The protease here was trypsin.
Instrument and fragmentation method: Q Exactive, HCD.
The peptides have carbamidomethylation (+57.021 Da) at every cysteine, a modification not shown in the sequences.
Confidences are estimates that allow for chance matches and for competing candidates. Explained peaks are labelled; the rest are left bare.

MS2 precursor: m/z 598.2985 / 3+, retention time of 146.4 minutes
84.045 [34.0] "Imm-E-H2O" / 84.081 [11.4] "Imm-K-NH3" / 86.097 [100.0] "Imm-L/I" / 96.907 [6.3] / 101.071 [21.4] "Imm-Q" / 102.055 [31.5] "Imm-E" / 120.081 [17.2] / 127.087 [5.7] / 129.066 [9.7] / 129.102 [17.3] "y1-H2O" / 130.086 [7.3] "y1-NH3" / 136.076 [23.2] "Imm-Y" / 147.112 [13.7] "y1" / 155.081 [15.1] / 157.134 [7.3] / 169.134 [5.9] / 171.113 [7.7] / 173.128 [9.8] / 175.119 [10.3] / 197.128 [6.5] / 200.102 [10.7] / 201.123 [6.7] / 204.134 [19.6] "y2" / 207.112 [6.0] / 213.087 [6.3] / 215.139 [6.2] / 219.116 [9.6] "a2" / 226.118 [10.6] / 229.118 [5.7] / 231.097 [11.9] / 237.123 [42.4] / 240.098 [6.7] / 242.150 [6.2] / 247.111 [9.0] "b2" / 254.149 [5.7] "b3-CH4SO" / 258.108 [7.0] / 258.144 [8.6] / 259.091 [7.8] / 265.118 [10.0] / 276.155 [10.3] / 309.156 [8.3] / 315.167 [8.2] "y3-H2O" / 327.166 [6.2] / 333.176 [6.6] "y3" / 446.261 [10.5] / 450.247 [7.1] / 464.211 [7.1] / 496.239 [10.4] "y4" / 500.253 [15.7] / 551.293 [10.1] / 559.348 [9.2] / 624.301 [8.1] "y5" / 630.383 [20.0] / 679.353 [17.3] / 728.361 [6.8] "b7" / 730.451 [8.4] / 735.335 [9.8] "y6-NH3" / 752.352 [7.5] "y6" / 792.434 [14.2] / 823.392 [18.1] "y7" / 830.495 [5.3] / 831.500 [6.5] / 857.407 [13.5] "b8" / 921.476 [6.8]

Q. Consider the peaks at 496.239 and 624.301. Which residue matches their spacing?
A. Delta = 128.062; match: glutamine (Q) (residue mass 128.059).

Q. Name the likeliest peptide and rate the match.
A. M(+15.99)VAPVVDEIAQQYEGK (prob. 0.99)

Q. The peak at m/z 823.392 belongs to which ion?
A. For m/z 823.392, the assignment is y7: the last 7 residues (AQQYEGK), charge 1+.

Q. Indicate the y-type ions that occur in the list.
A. y1, y2, y3, y4, y5, y6 and y7.